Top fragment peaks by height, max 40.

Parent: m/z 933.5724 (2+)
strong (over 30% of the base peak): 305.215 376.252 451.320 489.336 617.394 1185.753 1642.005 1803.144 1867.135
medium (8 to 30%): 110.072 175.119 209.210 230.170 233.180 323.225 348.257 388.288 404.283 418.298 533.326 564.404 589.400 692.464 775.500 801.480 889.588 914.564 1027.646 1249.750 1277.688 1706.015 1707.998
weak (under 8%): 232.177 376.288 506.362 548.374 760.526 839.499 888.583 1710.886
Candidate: (tmtpro)-ALQPSILM(ox)QLK(tmtpro)
Match confidence: 0.99
Precursor error: -0.2 ppm
Backbone bonds with an ion: 9 of 10
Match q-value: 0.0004
Source protein: COMM domain-containing protein 5 (COMMD5, A0A9F2WBS4)
Residues: 175-185
Species: Python bivittatus
Precursor neutral mass: 1865.130 Da
Stretches of unproven order: P4-S5
Peak annotations: 305.215 = tag ion | 348.257 = a1 | 376.252 = b1 | 451.320 = y1 | 489.336 = b2 | 564.404 = y2 | 589.400 = a3 | 617.394 = b3 | 692.464 = y3 | 775.500 = y4-64 | 801.480 = b5 | 839.499 = y4 | 888.583 = y5-64 | 889.588 = y5-64 13C | 914.564 = b6 | 1027.646 = b7 | 1185.753 = y8-64 | 1249.750 = y8

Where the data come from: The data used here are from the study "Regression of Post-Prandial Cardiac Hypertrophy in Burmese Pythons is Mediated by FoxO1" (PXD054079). The analysed material came from Python bivittatus. Experimental condition: material: heart ventricle tissue; mixed: pooled feeding timepoints (TMT multiplex). Peptides were generated by digestion with trypsin. Which instrument? Q Exactive HF-X. Charge deconvolution was applied to those fragments whose charge was readable.